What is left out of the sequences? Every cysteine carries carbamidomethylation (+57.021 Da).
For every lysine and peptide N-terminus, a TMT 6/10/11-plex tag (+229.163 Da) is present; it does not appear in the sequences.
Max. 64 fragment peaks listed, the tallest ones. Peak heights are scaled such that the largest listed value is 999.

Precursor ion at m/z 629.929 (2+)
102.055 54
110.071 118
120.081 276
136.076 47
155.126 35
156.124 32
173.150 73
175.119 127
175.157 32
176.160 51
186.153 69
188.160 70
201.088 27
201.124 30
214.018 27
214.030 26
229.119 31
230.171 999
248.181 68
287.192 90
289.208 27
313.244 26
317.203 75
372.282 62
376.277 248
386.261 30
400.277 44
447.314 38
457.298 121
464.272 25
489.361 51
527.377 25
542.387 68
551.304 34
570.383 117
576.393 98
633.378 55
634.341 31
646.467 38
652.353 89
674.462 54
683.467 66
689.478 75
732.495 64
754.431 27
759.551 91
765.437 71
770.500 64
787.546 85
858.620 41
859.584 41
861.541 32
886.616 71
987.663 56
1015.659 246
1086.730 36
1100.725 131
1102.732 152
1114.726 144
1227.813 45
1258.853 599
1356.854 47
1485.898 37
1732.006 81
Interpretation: GLGILSLK
Certainty: near certain
PTMs: only the fixed ones
Calculated mass: 1257.8426 Da
Backbone bonds with an ion: 7 of 7
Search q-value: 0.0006
From protein: Stalled ribosome sensor GCN1 (GCN1, Q92616)
Location: 1407-1414
Protein's organism: Homo sapiens
Precursor neutral mass: 1257.843 Da
Fragment ions: 230.171 (intact tag) | 1258.853 (prec) | 376.277 (y1) | 457.298 (b3) | 570.383 (b4) | 576.393 (y3) | 287.192 (b1) | 689.478 (y4) | 542.387 (a4) | 683.467 (b5) | 770.500 (b6) | 372.282 (a2) | 489.361 (y2) | 400.277 (b2) | 859.584 (y6)

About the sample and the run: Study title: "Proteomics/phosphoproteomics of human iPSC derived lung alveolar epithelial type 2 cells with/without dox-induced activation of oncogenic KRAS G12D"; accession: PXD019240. Source organism: Homo sapiens. Recorded for this sample: strain: iPSC line with NKX2-1 GFP and SFTPC tdTomato reporters; material: iPSC-derived alveolar epithelial type 2 cells; genotype: doxycycline-inducible KRAS G12D in AAVS1; extract: whole proteome; tmt mix: doxycycline vs vehicle. Digestion was done with trypsin. Spectra from Q Exactive HF-X. Peaks come from MaxQuant's processed lists, in which most multiply charged fragments are given as 1+.